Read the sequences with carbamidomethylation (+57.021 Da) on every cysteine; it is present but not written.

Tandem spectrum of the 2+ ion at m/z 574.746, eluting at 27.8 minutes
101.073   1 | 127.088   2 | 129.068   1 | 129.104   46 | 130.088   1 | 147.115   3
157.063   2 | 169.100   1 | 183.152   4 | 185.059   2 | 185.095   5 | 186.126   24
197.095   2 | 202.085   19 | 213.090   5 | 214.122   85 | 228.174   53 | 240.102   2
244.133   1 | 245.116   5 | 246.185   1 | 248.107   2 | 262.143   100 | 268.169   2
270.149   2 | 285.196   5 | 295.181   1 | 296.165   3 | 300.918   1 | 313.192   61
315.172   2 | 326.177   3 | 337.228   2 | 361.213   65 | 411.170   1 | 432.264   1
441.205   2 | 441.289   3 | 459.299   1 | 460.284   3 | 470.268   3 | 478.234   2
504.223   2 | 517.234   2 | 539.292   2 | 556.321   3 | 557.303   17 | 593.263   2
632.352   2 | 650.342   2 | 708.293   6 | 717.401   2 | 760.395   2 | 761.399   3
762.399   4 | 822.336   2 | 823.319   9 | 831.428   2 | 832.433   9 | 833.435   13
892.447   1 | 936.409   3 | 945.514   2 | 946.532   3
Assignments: 478.234 y4, 593.263 y5, 708.293 y6, 823.319 y7, 936.409 y8, 517.234 y9^2, 213.090 b2, 326.177 b3, 441.205 b4, 185.095 a2
Top candidate: DPLDN[+0.9840]DESSR, good, 85%
Formula: C44H69N13O23
Share of listed intensity explained: 6%
Cleavages seen: 6 of 9
Protein: Magnesium transporter (BTBSAS_30075, A0A1D2K7D8)
Protein's organism: Brochothrix thermosphacta

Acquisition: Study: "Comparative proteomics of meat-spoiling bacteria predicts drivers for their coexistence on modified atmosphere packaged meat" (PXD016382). The sample: material: bacterial cells; medium: meat simulation medium; time: exponential growth phase. Protein digestion was performed with trypsin. Acquisition: HCD on Q Exactive HF-X.